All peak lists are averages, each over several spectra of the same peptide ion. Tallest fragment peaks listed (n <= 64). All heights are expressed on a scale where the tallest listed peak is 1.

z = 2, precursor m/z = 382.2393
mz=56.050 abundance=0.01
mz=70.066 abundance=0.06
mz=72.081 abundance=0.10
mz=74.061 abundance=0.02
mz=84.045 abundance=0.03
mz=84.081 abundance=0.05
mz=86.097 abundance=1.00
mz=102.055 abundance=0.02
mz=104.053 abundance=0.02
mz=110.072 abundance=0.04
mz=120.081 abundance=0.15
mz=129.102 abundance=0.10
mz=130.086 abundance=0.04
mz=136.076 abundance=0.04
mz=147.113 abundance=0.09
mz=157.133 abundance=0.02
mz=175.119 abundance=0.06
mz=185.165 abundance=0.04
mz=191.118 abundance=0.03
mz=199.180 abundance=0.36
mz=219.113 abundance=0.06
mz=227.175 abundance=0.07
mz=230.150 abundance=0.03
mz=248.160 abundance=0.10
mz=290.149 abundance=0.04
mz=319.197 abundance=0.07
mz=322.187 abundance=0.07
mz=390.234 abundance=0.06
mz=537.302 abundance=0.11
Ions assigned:
m/z 74.061: Imm-T
m/z 84.081: Imm-K-17
m/z 86.097: Imm-L/I
m/z 120.081: Imm-F
m/z 129.102: y1-18
m/z 130.086: y1-17
m/z 147.113: y1
m/z 191.118: int FA-28
m/z 199.180: a2
m/z 219.113: int FA
m/z 227.175: b2
m/z 230.150: y2-18
m/z 248.160: y2
m/z 290.149: int FAA
m/z 319.197: y3
m/z 390.234: y4
m/z 537.302: y5
Best candidate: LLFAATK - 0.99
Matched intensity: 82%
Backbone bonds with an ion: 5 of 6
Source protein: Ras-like GTPase YcjX (ycjX, P76046)
Residues whose order the peaks leave open: none

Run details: Species sampled: Escherichia coli. Fragmented by HCD.